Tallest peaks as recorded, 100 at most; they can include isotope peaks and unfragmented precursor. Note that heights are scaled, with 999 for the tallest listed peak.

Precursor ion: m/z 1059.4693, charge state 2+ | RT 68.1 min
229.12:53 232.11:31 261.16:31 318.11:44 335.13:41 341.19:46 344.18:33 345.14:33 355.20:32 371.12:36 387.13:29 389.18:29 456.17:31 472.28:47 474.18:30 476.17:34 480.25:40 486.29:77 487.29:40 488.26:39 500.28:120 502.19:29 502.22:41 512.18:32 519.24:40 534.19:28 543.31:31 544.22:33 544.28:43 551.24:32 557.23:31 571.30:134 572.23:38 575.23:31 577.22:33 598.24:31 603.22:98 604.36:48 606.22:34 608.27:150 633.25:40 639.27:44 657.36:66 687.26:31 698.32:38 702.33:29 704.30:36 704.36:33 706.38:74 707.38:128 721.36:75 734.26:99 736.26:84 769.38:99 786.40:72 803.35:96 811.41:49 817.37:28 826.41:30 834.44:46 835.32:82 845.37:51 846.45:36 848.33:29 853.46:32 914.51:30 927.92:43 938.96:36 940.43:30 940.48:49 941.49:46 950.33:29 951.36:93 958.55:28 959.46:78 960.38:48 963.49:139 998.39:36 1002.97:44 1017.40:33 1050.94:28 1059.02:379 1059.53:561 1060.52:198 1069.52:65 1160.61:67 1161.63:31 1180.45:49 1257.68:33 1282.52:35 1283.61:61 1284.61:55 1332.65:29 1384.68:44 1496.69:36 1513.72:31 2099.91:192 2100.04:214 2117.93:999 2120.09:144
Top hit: MDASAEETDVESFGYLEPK 90%
Molecular formula: C91H136N20O36S
Theoretical neutral mass: 2116.9147 Da
Matched intensity: 27%
Bonds covered: 10 of 18
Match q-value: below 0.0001
Protein: Catalase-peroxidase (katG, A5FD11)
Residues: 588-606
Organism: Flavobacterium johnsoniae
What each peak is: 2117.93 -> parent, 734.26 -> b7, 835.32 -> b8, 486.29 -> y4, 706.38 -> y6, 1069.52 -> y9, 1283.61 -> y11, 1284.61 -> y11 13C, 940.48 -> y8, 941.49 -> y8 13C, 318.11 -> b3, 1384.68 -> y12, 927.92 -> y17-NH3²⁺, 1496.69 -> y13-NH3, 355.20 -> y3-H2O, 853.46 -> y7, 1513.72 -> y13, 387.13 -> b4-H2O, 950.33 -> b9, 1050.94 -> parent-NH3²⁺
Looks chimeric with: IETGVANTGDPVEIIGM(ox)GAEK, charge 2, m/z 1059.02; its peaks: 344.18 -> b3, 608.27 -> y6, 721.36 -> y7, 786.40 -> b8, 834.44 -> y8, 963.49 -> y9

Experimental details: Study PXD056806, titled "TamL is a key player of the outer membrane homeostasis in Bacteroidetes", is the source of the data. The sample was prepared from Flavobacterium johnsoniae. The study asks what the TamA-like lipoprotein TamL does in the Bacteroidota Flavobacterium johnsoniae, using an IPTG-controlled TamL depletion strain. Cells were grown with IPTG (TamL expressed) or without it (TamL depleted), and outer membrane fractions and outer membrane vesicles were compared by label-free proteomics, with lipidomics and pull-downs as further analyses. Recorded for this sample: medium: CYE medium. Digested with trypsin. Instrument | timsTOF Pro.